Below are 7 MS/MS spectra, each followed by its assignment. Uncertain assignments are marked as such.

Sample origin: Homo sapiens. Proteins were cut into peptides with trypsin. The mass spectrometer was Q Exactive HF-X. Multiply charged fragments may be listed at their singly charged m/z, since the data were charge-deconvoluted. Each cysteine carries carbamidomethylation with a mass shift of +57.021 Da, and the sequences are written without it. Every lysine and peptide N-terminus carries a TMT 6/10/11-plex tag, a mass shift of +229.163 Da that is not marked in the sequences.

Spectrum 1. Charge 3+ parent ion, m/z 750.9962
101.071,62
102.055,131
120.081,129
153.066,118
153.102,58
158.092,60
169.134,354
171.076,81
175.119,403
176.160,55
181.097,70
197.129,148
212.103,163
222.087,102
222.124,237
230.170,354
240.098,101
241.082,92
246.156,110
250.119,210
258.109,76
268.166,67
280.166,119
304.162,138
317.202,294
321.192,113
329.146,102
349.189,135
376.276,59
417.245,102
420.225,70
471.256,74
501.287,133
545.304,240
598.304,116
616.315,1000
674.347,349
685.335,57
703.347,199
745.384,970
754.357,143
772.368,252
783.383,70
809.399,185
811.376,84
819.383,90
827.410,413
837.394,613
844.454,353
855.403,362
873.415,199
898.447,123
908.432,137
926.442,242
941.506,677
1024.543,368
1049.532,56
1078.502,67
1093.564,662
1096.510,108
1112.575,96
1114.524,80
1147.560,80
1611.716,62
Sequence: SPSDSS(ph)TAST(ph)PVAEQIER 0.45; or SPSDSST(ph)AST(ph)PVAEQIER 0.20; or SPSDSSTAS(ph)T(ph)PVAEQIER 0.20; or SPSDSS(ph)TAS(ph)TPVAEQIER 0.05
Peaks accounted for (first sequence):
* 616.315 = b4
* 745.384 = y6
* 941.506 = y8
* 175.119 = y1
* 1024.543 = y9-H3PO4
* 169.134 = internal PV-CO
* 230.170 = whole tag
* 844.454 = y7
* 674.347 = y5
* 317.202 = b1
* 772.368 = b6-H3PO4
* 545.304 = y4
* 703.347 = b5
* 873.415 = b7-H3PO4
* 197.129 = internal PV
* 304.162 = y2
* 501.287 = b3
* 102.055 = imm(E)
* 598.304 = b4-H2O
* 417.245 = y3
* 329.146 = internal AEQ
* 240.098 = internal EQ-H2O
* 258.109 = internal EQ
* 471.256 = y8 2+
* 268.166 = internal PVA
* 101.071 = imm(Q)
* 158.092 = y1-NH3
* 685.335 = b5-H2O

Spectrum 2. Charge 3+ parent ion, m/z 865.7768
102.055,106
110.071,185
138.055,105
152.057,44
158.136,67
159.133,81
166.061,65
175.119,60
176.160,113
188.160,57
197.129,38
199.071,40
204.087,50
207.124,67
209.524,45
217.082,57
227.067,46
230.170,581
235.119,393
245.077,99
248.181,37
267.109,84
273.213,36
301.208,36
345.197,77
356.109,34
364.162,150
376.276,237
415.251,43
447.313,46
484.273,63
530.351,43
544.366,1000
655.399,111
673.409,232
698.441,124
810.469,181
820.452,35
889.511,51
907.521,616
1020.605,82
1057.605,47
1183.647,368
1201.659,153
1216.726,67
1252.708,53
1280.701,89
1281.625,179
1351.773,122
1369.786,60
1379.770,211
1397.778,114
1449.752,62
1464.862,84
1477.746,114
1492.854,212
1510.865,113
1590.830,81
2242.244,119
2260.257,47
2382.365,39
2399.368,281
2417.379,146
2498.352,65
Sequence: ANS(ph)KSEGS(ph)PVLPHEPAK 0.80; or ANSKS(ph)EGS(ph)PVLPHEPAK 0.15
Peaks accounted for (first sequence):
* 544.366 = y3
* 907.521 = y6
* 230.170 = whole tag
* 235.119 = internal PH
* 376.276 = y1
* 673.409 = y4
* 110.071 = imm(H)
* 810.469 = y5
* 1281.625 = b8-H3PO4
* 364.162 = internal PHE
* 1477.746 = b10-H3PO4
* 655.399 = y4-H2O
* 102.055 = imm(E)
* 267.109 = internal HE
* 1020.605 = y7
* 1590.830 = b11-H3PO4
* 207.124 = internal PH-CO
* 1216.726 = y9
* 484.273 = b3-H3PO4
* 217.082 = internal SE
* 889.511 = y6-H2O
* 1057.605 = b6-H3PO4
* 447.313 = y2
* 415.251 = b2
* 199.071 = internal SE-H2O
* 197.129 = internal PV
* 273.213 = a1
* 301.208 = b1

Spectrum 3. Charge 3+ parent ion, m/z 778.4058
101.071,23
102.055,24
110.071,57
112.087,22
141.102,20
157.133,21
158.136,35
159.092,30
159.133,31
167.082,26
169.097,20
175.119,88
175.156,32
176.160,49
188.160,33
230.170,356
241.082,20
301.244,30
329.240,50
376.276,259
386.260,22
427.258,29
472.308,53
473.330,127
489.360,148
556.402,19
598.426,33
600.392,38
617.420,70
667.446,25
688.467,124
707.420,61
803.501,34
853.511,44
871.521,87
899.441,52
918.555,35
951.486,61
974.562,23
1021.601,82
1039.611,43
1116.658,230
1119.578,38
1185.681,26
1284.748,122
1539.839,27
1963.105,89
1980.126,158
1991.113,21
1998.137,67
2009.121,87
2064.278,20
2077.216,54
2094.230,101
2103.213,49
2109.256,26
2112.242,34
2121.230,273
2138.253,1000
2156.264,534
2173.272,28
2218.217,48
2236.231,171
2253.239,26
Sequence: VIRS(ph)ADVS(ph)PTTEGVKR 0.95
Mods: phosphorylation on S4 and phosphorylation on S8
Chemical formula: C88[13C]8H169N25[15N]2O35P2
Calculated monoisotopic mass: 2332.1959 Da
Precursor mass error: -0.1 ppm
Backbone bonds with an ion: 7 of 15
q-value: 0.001
Peaks accounted for:
* 230.170 = whole tag
* 1116.658 = y8
* 688.467 = y4
* 1284.748 = y10-H3PO4
* 175.119 = y1
* 951.486 = b6
* 329.240 = b1
* 853.511 = b6-H3PO4
* 1119.578 = b8-H3PO4
* 918.555 = y6
* 598.426 = b3
* 301.244 = a1
* 427.258 = b6-H3PO4 2+
* 1185.681 = y9-H3PO4
* 667.446 = b4-H3PO4
* 102.055 = imm(E)
* 112.087 = imm(R-NH3)

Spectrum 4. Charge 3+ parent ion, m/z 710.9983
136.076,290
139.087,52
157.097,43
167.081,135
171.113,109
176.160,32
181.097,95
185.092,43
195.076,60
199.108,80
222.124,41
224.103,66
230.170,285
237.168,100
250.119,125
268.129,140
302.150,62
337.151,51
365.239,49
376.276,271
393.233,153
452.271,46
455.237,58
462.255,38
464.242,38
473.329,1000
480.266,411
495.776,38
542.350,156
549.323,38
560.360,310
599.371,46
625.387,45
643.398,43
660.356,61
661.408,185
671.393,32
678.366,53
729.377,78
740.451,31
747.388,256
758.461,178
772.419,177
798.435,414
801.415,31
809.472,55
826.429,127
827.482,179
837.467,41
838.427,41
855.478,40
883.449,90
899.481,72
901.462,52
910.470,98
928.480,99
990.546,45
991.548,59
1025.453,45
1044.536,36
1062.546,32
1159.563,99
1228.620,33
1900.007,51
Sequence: YSPTS(ph)PTYS(ph)PTSPK 0.98
Mods: phosphorylation on S5 and phosphorylation on S9
Chemical formula: C84[13C]8H143N17[15N]2O34P2
Calculated monoisotopic mass: 2129.9729 Da
Precursor mass error: +0.1 ppm
Backbone bonds with an ion: 8 of 13
Peaks accounted for:
* 473.329 = y2
* 480.266 = b2
* 560.360 = y3
* 136.076 = imm(Y)
* 230.170 = whole tag
* 376.276 = y1
* 747.388 = b5-H3PO4
* 661.408 = y4
* 827.482 = y6-H3PO4
* 758.461 = y5
* 542.350 = y3-H2O
* 393.233 = b1
* 167.081 = internal SP-H2O
* 171.113 = internal PT-CO
* 237.168 = y2 2+
* 181.097 = internal PT-H2O
* 199.108 = internal PT
* 660.356 = b4-H2O
* 678.366 = b4
* 365.239 = a1
* 452.271 = a2
* 1025.453 = b7-H2O
* 990.546 = y7-H3PO4
* 157.097 = internal SP-CO
* 643.398 = y4-H2O
* 185.092 = internal SP
* 549.323 = a3
* 495.776 = y7-H3PO4 2+
* 462.255 = b2-H2O
* 740.451 = y5-H2O

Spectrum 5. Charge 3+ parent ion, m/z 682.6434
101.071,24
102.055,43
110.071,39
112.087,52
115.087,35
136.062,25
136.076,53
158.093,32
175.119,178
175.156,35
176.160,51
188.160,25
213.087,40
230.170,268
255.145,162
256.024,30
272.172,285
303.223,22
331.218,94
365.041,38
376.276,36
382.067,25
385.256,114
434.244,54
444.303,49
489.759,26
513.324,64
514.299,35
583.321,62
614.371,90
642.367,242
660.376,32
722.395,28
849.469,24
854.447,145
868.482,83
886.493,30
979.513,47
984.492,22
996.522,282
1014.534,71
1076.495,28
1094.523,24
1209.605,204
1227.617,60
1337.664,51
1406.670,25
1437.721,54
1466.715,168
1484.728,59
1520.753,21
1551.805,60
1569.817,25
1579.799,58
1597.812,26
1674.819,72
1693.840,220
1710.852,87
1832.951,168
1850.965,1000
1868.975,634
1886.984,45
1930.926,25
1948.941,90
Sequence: TIS(ph)EPDEQRS(ph)ELPR 0.99
Mods: phosphorylation on S3 and phosphorylation on S10
Chemical formula: C76[13C]4H135N22[15N]O35P2
Calculated monoisotopic mass: 2044.9071 Da
Precursor mass error: +0.6 ppm
Backbone bonds with an ion: 6 of 13
Peaks accounted for:
* 272.172 = y2
* 996.522 = y8-H3PO4
* 230.170 = whole tag
* 642.367 = b4-H3PO4
* 175.119 = y1
* 255.145 = y2-NH3
* 854.447 = b6-H3PO4
* 385.256 = y3
* 331.218 = b1
* 513.324 = b3-H3PO4
* 583.321 = y5-H3PO4
* 434.244 = y7-H3PO4 2+
* 112.087 = imm(R-NH3)
* 444.303 = b2
* 102.055 = imm(E)
* 514.299 = y4
* 158.093 = y1-NH3
* 1076.495 = y8-H2O
* 101.071 = imm(Q)
* 303.223 = a1

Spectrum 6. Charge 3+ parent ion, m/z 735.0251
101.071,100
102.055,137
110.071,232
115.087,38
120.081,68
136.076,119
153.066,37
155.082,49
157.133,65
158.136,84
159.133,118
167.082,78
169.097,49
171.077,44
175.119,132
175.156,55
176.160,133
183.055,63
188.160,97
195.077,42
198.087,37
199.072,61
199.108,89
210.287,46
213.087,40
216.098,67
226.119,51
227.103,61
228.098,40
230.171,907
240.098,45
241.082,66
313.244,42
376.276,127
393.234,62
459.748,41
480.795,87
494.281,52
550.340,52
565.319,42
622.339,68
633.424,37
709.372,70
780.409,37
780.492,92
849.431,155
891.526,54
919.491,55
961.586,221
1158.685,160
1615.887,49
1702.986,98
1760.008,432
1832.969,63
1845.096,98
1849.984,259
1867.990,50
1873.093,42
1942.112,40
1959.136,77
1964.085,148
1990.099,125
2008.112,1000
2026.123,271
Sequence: YTAGSAS(ph)PTPT(ph)FKTR 0.80; or YTAGSAS(ph)PT(ph)PTFKTR 0.20
Peaks accounted for (first sequence):
* 230.171 = whole tag
* 1158.685 = y8-H3PO4
* 849.431 = b7-H3PO4
* 175.119 = y1
* 136.076 = imm(Y)
* 780.492 = y4
* 480.795 = y6-H3PO4 2+
* 709.372 = b5
* 622.339 = b4
* 120.081 = imm(F)
* 393.234 = b1
* 494.281 = b2
* 565.319 = b3
* 780.409 = b6
* 633.424 = y3

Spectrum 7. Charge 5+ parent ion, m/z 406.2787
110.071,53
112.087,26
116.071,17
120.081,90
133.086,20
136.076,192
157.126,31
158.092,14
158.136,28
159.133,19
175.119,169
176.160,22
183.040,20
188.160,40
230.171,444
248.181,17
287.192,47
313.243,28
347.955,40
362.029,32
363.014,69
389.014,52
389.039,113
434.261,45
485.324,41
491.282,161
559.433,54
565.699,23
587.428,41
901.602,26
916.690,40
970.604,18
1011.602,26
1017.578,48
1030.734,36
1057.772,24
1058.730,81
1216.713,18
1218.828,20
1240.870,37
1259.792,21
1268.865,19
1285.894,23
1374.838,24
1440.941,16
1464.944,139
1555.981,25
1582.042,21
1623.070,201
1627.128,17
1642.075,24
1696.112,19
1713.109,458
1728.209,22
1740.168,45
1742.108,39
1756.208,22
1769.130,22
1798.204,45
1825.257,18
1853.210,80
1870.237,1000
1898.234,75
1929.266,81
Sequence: KIKPPFKPR 0.90
Mods: only the fixed ones
Chemical formula: C86[13C]16H171N19[15N]4O18
Calculated monoisotopic mass: 2026.3591 Da
Precursor mass error: -1.0 ppm
Backbone bonds with an ion: 4 of 8
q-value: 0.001
Peaks accounted for:
* 230.171 = whole tag
* 175.119 = y1
* 120.081 = imm(F)
* 559.433 = a1
* 587.428 = b1
* 112.087 = imm(R-NH3)
* 1057.772 = b3
* 1756.208 = b7
* 1728.209 = a7
* 970.604 = y6
* 1440.941 = y8
* 158.092 = y1-NH3